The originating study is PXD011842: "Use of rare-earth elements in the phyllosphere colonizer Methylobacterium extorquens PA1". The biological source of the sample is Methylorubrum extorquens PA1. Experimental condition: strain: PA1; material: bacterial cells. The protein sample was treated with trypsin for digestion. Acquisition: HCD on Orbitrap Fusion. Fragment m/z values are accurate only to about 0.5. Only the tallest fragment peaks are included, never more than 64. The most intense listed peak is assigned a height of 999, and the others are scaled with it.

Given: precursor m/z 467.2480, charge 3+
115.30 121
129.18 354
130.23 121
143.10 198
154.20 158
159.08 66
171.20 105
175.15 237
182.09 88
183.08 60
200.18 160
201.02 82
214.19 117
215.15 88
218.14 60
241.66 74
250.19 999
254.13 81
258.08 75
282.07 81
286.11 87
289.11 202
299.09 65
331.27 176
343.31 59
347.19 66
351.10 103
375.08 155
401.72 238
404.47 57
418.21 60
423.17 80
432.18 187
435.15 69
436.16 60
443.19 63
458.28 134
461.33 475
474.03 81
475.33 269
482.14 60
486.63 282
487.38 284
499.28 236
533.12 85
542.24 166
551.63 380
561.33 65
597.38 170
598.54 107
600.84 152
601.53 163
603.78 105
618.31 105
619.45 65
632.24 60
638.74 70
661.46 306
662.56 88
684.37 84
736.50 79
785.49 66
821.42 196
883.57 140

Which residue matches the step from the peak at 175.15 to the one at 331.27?
The residue mass of arginine (R) is 156.10, which matches the gap of 156.12.

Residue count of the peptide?
Residue count: 13.

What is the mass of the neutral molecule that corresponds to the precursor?
It comes to 1398.722 Da, via (m/z − 1.00728) × 3.

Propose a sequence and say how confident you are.
  QAVEGLTSDPARR (confidence 99%)

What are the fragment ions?
| m/z | ion |
|---|---|
| 175.15 | y(1) |
| 182.09 | b(2)-H2O |
| 200.18 | b(2) |
| 250.19 | y(4)^2 |
| 299.09 | b(3) |
| 331.27 | y(2) |
| 351.10 | y(6)^2 |
| 401.72 | y(7)^2 |
| 458.28 | y(8)^2 |
| 461.33 | p-H2O^3 |
| 499.28 | y(4) |
| 551.63 | y(10)^2 |
| 597.38 | y(5)-NH3 |
| 600.84 | y(11)^2 |
| 785.49 | y(7)-NH3 |

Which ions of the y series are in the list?
y1, y2, y4, y6, y7, y8, y10 and y11.

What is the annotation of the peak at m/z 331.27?
m/z 331.27 corresponds to y(2), i.e. the last 2 residues (RR), charge 1+.

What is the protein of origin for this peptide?
Methyl-accepting transducer domain-containing protein (TK0001_3164, A0A2N9AQZ2), residues 388 to 400.